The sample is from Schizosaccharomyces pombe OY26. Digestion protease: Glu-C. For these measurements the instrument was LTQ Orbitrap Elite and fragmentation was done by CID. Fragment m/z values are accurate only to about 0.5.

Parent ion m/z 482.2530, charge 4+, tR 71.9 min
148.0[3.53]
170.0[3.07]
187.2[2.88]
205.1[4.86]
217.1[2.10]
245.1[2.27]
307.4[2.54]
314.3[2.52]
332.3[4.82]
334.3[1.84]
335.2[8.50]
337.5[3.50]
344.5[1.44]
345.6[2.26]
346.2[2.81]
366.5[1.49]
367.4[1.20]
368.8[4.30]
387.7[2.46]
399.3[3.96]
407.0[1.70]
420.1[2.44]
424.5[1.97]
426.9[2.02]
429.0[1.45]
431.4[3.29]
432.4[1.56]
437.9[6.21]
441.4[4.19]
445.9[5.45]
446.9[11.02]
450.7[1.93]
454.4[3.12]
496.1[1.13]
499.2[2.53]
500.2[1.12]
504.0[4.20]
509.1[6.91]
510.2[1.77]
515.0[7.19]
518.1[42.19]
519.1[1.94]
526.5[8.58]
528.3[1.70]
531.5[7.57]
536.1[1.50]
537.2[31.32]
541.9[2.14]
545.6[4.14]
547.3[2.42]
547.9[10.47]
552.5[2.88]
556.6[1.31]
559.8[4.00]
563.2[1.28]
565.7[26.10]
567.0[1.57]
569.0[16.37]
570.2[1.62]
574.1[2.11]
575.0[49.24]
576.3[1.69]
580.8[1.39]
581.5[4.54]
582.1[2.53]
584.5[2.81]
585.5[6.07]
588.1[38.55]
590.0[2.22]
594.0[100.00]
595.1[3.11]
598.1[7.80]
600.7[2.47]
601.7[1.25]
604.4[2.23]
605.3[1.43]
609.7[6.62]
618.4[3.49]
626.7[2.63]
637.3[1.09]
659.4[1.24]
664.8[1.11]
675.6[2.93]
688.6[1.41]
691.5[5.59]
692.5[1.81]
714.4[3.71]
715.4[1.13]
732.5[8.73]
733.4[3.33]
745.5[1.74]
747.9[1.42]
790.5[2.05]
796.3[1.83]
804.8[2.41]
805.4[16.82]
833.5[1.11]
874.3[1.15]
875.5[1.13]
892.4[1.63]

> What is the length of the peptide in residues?
The peptide is 17 residues long.

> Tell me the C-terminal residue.
E, that is, glutamate.

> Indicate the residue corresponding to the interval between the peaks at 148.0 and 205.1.
Subtraction gives 57.1, which matches the residue mass of glycine (G) (57.0).

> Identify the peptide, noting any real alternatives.
KSKFTVPFVC[+57.0215]GSRNLGE, probability 99%

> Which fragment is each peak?
148.0 (y1), 205.1 (y2), 446.9 (y8^2), 518.1 (b9^2), 537.2 (b14^3), 575.0 (b15^3), 588.1 (y5), 594.0 (b16^3), 691.5 (b6), 692.5 (b6 13C), 714.4 (y7-H2O), 715.4 (y7-H2O 13C), 732.5 (y7), 733.4 (y7 13C)

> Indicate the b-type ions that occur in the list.
b6, b9, b14, b15 and b16.